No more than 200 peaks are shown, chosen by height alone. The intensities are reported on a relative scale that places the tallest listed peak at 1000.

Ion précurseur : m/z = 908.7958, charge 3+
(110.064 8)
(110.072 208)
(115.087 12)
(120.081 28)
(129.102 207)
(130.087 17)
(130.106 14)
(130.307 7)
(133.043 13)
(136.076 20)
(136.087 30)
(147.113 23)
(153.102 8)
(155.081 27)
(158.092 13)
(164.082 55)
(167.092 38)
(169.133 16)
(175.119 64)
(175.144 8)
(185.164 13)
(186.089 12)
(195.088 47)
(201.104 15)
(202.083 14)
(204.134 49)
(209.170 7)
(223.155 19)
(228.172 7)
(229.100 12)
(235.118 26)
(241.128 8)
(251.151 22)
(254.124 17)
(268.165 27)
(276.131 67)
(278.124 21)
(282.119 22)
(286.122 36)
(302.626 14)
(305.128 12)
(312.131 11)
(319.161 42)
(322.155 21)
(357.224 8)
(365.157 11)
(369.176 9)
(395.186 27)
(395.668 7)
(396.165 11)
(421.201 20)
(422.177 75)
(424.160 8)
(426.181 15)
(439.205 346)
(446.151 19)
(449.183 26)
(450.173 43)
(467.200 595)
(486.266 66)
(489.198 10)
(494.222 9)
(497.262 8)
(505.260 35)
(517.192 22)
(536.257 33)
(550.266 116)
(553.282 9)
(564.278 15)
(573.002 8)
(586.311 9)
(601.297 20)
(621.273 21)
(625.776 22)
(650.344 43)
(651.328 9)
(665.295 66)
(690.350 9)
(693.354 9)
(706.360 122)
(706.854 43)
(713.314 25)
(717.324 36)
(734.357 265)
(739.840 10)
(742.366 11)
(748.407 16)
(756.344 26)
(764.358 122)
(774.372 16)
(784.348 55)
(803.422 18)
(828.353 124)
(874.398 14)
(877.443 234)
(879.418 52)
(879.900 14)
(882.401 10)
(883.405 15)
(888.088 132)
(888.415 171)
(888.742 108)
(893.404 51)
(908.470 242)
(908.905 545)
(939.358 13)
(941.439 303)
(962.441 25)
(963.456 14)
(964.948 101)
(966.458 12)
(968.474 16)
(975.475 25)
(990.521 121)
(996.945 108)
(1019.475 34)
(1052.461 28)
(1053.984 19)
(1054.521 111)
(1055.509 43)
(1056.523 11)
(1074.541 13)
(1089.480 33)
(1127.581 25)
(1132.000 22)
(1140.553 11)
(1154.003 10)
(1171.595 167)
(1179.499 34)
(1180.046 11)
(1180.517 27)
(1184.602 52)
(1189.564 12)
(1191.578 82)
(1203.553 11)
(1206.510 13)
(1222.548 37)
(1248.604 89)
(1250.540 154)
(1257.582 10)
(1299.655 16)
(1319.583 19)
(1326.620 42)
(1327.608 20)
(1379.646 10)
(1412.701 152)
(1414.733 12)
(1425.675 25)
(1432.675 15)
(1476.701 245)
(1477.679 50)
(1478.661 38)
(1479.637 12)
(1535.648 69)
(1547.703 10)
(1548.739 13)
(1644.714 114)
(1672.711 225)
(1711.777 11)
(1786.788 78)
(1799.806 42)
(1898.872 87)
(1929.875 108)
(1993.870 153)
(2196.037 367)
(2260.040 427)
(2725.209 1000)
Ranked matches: {"KYDSTLGIFDADVKPVGDNAISVDGK": "fairly confident, 90%"}
Elemental formula: C120H190N30O42 | Theoretical neutral mass: 2723.3654 Da | Protein: Glyceraldehyde-3-phosphate dehydrogenase (LOC100846055, A0A0Q3GPX9) | Location: 122-147 | Species: Brachypodium distachyon | Observed mass: 2723.366 Da | Order not shown by the fragments: K1-S4, T5-D10, A11-D12, G17-D18, N19-I21, S22-V23
Matched peaks: 120.081 [imm F] | 129.102 [y1-H2O] | 130.087 [y1-NH3] | 130.106 [y1-H2O M+1] | 136.076 [imm Y] | 147.113 [y1] | 201.104 [y4-NH3++] | 204.134 [y2] | 319.161 [y3] | 494.222 [b4] | 505.260 [y5] | 650.344 [y13++] | 690.350 [b6-H2O] | 803.422 [y8] | 975.475 [y10] | 1074.541 [y11] | 1140.553 [b10] | 1171.595 [y12] | 1326.620 [b12] | 1425.675 [b13]

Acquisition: The biological source of the sample is Brachypodium distachyon. Experimental condition: material: leaf; health: healthy; extract: co-immunoprecipitation eluate, in-gel trypsin digest. Proteins were cut into peptides with trypsin. Source instrument: Q Exactive HF. Fragment peaks have been charge-reduced to 1+ wherever their charge could be determined.